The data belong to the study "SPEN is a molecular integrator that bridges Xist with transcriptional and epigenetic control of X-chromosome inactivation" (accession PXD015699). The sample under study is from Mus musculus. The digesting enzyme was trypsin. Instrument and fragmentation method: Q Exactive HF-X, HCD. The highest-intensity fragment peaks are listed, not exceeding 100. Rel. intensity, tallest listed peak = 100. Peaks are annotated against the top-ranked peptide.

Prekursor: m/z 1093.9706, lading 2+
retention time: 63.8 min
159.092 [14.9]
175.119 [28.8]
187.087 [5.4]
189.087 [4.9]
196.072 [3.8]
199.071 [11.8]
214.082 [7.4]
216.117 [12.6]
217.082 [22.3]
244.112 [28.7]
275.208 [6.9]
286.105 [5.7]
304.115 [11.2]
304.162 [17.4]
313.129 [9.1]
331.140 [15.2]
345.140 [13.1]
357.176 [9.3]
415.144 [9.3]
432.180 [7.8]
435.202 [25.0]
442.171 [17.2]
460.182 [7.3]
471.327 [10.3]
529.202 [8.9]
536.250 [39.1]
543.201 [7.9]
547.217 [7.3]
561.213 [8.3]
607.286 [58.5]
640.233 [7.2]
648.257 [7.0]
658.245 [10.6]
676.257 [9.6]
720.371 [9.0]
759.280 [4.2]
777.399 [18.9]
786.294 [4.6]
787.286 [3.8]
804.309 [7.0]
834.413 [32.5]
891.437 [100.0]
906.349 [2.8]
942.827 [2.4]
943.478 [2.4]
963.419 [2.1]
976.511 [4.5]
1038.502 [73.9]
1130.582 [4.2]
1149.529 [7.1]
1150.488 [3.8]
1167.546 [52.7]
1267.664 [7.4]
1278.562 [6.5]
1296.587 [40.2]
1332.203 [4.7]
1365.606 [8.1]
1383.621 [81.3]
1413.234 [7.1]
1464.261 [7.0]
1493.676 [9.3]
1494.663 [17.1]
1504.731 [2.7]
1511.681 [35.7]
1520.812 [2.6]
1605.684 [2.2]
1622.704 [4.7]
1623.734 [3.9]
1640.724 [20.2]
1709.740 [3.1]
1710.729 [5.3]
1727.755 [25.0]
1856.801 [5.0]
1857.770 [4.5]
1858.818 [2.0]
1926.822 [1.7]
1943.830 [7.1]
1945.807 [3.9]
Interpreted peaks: y1 +R 175.119, y2 +E 304.162, y3 +M 435.202, y4 +T 536.250, y5 +A 607.286, y6 +I 720.371, y7 +G 777.399, y8 +G 834.413, y9 +G 891.437, y10 +F 1038.502, y11 +E 1167.546, y12 +E 1296.587, y13 +S 1383.621, y14 +Q 1511.681, y15 +E 1640.724, y16 +S 1727.755, y17 +E 1856.801, y18 +S 1943.830, b3 +GWS 331.140, b4 +E 460.182, b5 +S 547.217, b6 +E 676.257, b7 +Q 804.309, y11-18 1149.529, y13-18 1365.606, y14-18 1493.676, y14-17 1494.663, y15-18 1622.704, y16-18 1709.740, y16-17 1710.729, y18-18(2+) 963.419, b3-18 313.129, b4-18 442.171, b5-18 529.202, b6-18 658.245, b7-17 787.286, int SE-28 189.087, int SE-18 199.071, int SE 217.082, int SES-18 286.105, int SES 304.115, int SEQ 345.140, immonium W 159.092
Candidate: GWSESEQSEEFGGGIATMER
Confidence: 99%
Lower-ranked matches: none close
PTMs: none
Molecular formula: C91H135N25O36S
Precursor error: +2.0 ppm
Explained intensity: 81%
Bond coverage: 18 of 19
From protein: LIM domain and actin-binding protein 1 (Lima1, Q9ERG0)
Species: Mus musculus